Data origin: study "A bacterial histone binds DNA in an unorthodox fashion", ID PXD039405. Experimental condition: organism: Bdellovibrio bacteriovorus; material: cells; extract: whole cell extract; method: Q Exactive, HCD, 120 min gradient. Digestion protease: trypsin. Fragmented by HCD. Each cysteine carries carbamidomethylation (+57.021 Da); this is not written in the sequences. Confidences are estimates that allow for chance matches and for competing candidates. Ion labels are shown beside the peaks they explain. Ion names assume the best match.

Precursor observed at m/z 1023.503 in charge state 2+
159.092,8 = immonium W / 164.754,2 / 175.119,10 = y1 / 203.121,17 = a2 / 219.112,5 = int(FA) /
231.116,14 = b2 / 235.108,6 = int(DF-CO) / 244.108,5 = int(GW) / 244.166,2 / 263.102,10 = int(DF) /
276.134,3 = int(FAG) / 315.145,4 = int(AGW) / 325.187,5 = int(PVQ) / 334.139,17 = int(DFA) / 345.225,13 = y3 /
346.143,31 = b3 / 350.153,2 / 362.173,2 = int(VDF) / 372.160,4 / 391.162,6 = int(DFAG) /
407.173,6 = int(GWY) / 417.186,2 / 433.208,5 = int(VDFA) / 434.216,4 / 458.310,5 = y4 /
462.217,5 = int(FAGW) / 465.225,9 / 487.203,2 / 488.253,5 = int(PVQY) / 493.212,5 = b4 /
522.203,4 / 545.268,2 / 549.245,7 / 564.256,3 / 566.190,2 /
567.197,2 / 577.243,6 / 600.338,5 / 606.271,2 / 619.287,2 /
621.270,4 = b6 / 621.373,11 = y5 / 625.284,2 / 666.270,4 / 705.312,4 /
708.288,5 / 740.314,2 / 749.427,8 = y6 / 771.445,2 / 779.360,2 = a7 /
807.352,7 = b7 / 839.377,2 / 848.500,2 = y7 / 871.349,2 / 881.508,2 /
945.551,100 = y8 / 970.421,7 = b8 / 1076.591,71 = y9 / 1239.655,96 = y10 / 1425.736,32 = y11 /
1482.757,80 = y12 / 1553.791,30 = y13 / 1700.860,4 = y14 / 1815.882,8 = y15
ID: MVDFAGWYMPVQYIGLR - 0.99
Chemical formula: C97H140N22O23S2 | Matched intensity: 88% | Cleavages seen: 14 of 16 | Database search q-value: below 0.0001 | Stretches of unproven order: M1-V2, G15-L16